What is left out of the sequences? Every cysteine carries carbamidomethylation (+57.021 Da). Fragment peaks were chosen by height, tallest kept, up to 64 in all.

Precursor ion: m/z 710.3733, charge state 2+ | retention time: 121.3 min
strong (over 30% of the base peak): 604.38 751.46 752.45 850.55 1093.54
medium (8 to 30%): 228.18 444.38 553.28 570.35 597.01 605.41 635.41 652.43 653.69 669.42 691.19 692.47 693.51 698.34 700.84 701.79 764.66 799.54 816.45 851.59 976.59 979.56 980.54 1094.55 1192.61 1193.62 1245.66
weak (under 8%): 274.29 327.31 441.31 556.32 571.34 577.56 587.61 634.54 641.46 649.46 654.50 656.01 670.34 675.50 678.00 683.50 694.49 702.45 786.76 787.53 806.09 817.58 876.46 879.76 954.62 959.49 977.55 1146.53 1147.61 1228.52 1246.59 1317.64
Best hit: INVNEVFCGLVR
Reliability: very strong
PTMs: only the fixed ones | Molecular formula: C62H102N18O18S | Matched intensity: 72% | Observed mass: 1418.732 Da | Order taken from the database: I1-N2, G9-L10
Ions assigned: b2 = 228.18, y2 = 274.29, b3 = 327.31, b4 = 441.31, y4 = 444.38, b5-NH3 = 553.28, b5 = 570.35, b5 isotope = 571.34, y10(2+) = 597.01, y5 = 604.38, y5 isotope = 605.41, a6 = 641.46, b6-NH3 = 652.43, b6 = 669.42, b6 isotope = 670.34, y6 = 751.46, y6 isotope = 752.45, b7-NH3 = 799.54, b7 = 816.45, b7 isotope = 817.58, y7 = 850.55, y7 isotope = 851.59, b8-NH3 = 959.49, b8 = 976.59, b8 isotope = 977.55, y8 = 979.56, y8 isotope = 980.54, y9 = 1093.54, y9 isotope = 1094.55, b10 = 1146.53, y10 = 1192.61, y10 isotope = 1193.62, b11 = 1245.66, b11 isotope = 1246.59

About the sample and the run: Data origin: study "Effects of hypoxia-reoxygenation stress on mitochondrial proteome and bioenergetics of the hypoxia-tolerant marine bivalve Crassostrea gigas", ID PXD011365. Species: Magallana gigas. The proteins were cleaved with trypsin. Frag. method: CID. Fragment m/z values are accurate only to about 0.5.